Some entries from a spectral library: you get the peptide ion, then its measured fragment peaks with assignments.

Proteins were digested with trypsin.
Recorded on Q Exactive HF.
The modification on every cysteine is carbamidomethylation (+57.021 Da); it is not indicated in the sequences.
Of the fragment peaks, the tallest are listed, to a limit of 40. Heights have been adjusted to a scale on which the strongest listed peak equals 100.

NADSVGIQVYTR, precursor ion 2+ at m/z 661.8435
101.072 [8] <Q immonium>,
110.072 [11],
113.071 [6],
120.081 [8],
129.103 [18],
130.087 [7],
136.076 [13] <Y immonium>,
141.066 [18],
142.123 [7],
143.118 [7],
147.113 [13],
158.093 [62] <a2>,
169.061 [13] <b2-NH3>,
169.098 [6],
175.119 [23] <y1>,
185.165 [6],
186.088 [70] <b2>,
187.144 [18],
201.124 [8],
203.067 [8] <DS internal>,
215.139 [14],
276.167 [8] <y2>,
283.105 [6] <b3-H2O>,
284.089 [10] <b3-NH3>,
299.171 [7] <GIQ internal>,
301.114 [13] <b3>,
353.110 [7],
355.162 [9],
370.137 [21] <b4-H2O>,
388.147 [11] <b4>,
439.232 [13] <y3>,
538.300 [11] <y4>,
666.358 [30] <y5>,
779.442 [12] <y6>,
836.465 [100] <y7>,
885.472 [9],
935.534 [23] <y8>,
1022.566 [31] <y9>,
1108.490 [9],
1137.592 [35] <y10>
Reliability: secure

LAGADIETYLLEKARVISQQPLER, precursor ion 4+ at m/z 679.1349
197.129 [9],
201.088 [9],
201.124 [37] <IS internal>,
215.140 [9] <IE-CO internal>,
229.120 [13] <DI internal>,
242.151 [23] <b3>,
243.134 [12] <IE internal>,
244.093 [49] <GAD internal>,
285.193 [8],
288.203 [8],
315.131 [25] <AGAD internal>,
329.183 [13] <EKA internal>,
357.178 [10] <GADI internal>,
428.216 [11] <b5>,
450.233 [8],
514.299 [16] <y4>,
603.758 [8],
648.873 [13] <y11++>,
682.058 [13] <y17+++>,
712.924 [24] <y12++>,
725.071 [12] <y18+++>,
777.444 [36] <y13++>,
801.114 [10] <y20+++>,
801.444 [23] <y20+++ isotope>,
825.455 [13],
833.986 [55] <y14++>,
843.796 [17] <y22+++>,
844.127 [37] <y22+++ isotope>,
857.456 [8] <y7>,
867.472 [18] <y23+++>,
890.530 [48] <y15++>,
891.028 [58] <y15++ isotope>,
972.058 [57] <y16++>,
1014.575 [10],
1022.585 [94] <y17++>,
1078.102 [14] <y18-H2O++>,
1087.105 [100] <y18++>,
1143.652 [22] <y19++>,
1201.154 [11] <y20++>,
1201.674 [18]
Reliability: secure